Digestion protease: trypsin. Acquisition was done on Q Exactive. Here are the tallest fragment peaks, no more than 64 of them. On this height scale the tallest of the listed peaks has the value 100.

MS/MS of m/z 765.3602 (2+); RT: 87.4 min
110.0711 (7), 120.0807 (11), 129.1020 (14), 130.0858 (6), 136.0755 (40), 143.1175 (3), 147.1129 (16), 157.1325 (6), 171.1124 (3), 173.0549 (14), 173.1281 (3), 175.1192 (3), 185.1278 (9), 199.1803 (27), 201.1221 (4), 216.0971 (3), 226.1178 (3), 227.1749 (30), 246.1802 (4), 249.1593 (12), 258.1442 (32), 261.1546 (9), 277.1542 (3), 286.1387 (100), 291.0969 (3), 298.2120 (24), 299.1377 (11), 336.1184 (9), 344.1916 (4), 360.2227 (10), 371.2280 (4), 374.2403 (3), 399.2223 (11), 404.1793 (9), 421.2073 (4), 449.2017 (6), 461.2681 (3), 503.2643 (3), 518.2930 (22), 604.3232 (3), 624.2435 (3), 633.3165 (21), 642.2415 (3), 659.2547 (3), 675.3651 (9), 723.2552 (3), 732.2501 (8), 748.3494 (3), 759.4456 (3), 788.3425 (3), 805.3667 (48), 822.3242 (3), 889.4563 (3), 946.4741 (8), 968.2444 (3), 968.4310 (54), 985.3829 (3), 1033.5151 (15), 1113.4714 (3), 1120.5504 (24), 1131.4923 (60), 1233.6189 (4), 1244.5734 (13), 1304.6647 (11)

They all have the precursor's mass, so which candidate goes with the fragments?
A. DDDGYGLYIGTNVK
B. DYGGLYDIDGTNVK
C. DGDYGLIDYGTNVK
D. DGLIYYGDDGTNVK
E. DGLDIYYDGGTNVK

Answer D: DGLIYYGDDGTNVK. The number of matched b and y ions is 5 for A, 7 for B, 6 for C, 14 for D and 8 for E.

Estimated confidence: high, 99%
Peak labels: y(1)-H2O+ 129.1020, y(1)-NH3+ 130.0858, imm. Y 136.0755, int(GL-CO) 143.1175, y(1)+ 147.1129, int(GL) 171.1124, b(2)+ 173.0549, int(LI-CO) 199.1803, int(TN) 216.0971, int(LI) 227.1749, y(2)+ 246.1802, int(IY-CO) 249.1593, a(3)+ 258.1442, int(IY) 277.1542, b(3)+ 286.1387, int(YGD) 336.1184, y(3)+ 360.2227, a(4)+ 371.2280, b(4)+ 399.2223, y(4)+ 461.2681, y(5)+ 518.2930, y(6)+ 633.3165, y(7)+ 748.3494, y(8)-NH3+ 788.3425, y(8)+ 805.3667, y(9)+ 968.4310, y(10)-H2O+ 1113.4714, y(10)+ 1131.4923, y(11)+ 1244.5734